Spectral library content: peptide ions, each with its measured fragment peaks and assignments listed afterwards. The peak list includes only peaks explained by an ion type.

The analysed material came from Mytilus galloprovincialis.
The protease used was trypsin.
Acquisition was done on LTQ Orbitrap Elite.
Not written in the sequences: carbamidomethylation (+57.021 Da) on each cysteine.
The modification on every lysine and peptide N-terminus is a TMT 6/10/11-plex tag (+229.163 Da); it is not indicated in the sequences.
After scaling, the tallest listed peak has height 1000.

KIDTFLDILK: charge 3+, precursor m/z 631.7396
picco 120.08 int. 236 (immonium F)
picco 230.17 int. 989 (tag ion)
picco 376.19 int. 55 (FLD internal)
picco 376.28 int. 782 (y_1+)
picco 408.27 int. 141 (b_3++)
picco 489.36 int. 840 (y_2+)
picco 587.43 int. 172 (b_1+)
picco 588.87 int. 49 (b_6++)
picco 602.44 int. 556 (y_3+)
picco 700.45 int. 48 (y_4-NH3+)
picco 700.51 int. 47 (b_2+)
picco 717.47 int. 738 (y_4+)
picco 815.54 int. 246 (b_3+)
picco 830.55 int. 376 (y_5+)
picco 916.59 int. 209 (b_4+)
picco 977.62 int. 138 (y_6+)
picco 1035.65 int. 264 (a_5+)
picco 1063.66 int. 218 (b_5+)
picco 1078.67 int. 292 (y_7+)
picco 1291.76 int. 1000 (b_7+)
picco 1404.85 int. 61 (b_8+)
Confidence: 99%

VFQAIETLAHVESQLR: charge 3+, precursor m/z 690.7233
picco 110.07 int. 384 (immonium H)
picco 120.08 int. 101 (immonium F)
picco 175.12 int. 84 (y_1+)
picco 209.10 int. 91 (AH internal)
picco 230.17 int. 165 (tag ion)
picco 329.24 int. 113 (b_1+)
picco 476.31 int. 115 (b_2+)
picco 503.29 int. 121 (y_4+)
picco 604.36 int. 388 (b_3+)
picco 632.33 int. 281 (y_5+)
picco 675.40 int. 1000 (b_4+)
picco 731.40 int. 485 (y_6+)
picco 788.49 int. 269 (b_5+)
picco 868.46 int. 422 (y_7+)
picco 882.98 int. 91 (b_14-H2O++)
picco 917.53 int. 251 (b_6+)
picco 939.50 int. 362 (y_8+)
picco 1000.56 int. 91 (b_7-H2O+)
picco 1018.59 int. 138 (b_7+)
picco 1052.57 int. 126 (y_9+)
picco 1153.63 int. 183 (y_10+)
Confidence: 99%